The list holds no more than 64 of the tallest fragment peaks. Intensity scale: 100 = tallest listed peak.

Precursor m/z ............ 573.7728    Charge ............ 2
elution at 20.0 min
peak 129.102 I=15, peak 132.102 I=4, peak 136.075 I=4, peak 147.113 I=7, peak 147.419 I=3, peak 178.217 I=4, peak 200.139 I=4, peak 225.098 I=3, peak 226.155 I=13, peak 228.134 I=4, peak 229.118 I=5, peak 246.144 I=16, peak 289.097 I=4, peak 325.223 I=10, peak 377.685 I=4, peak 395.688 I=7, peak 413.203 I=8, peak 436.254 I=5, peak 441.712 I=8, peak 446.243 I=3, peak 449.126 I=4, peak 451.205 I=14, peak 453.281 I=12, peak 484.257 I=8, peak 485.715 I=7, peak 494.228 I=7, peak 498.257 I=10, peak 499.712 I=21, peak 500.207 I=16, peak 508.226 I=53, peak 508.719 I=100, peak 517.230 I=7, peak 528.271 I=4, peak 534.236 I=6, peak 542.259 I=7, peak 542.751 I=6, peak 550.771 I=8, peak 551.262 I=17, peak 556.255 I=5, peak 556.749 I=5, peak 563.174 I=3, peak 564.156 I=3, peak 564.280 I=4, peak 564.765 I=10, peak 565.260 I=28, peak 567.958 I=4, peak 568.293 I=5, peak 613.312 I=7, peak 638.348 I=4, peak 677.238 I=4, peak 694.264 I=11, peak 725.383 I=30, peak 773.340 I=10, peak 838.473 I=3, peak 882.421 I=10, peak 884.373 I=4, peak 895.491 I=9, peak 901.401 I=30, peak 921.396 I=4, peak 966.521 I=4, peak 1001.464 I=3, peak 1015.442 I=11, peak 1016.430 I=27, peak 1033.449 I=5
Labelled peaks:
y1 132.102
b2 226.155
y2-H2O 228.134
y2-NH3 229.118
y2 246.144
int(QC[+57.0215]) 289.097
b3 325.223
b4-NH3 436.254
int(QC[+57.0215]C[+57.0215]) 449.126
b7²⁺ 451.205
b4 453.281
b8-NH3²⁺ 499.712
b8²⁺ 508.226
y4 534.236
int(C[+57.0215]C[+57.0215]QN) 563.174
prec-H2O²⁺ 564.765
prec-NH3²⁺ 565.260
b5 613.312
y5-NH3 677.238
y5 694.264
b6 773.340
b7-NH3 884.373
b7 901.401
y7 921.396
b8 1015.442
Candidates, best first:
* PKVQC[+57.0215]C[+57.0215]QNI (99%)
Molecular formula: C46H79N15O15S2
Precursor mass error: -1.0 ppm
Intensity explained: 43%
Bonds covered: 7 of 8
Neutral mass: 1145.531 Da
Order taken from the database: P1-K2

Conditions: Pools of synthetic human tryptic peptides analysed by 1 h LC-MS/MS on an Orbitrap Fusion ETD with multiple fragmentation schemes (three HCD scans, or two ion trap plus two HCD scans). Conditions of this sample: run type: standard. The method of fragmentation was HCD. No biological sample was used; the peptides were synthesised.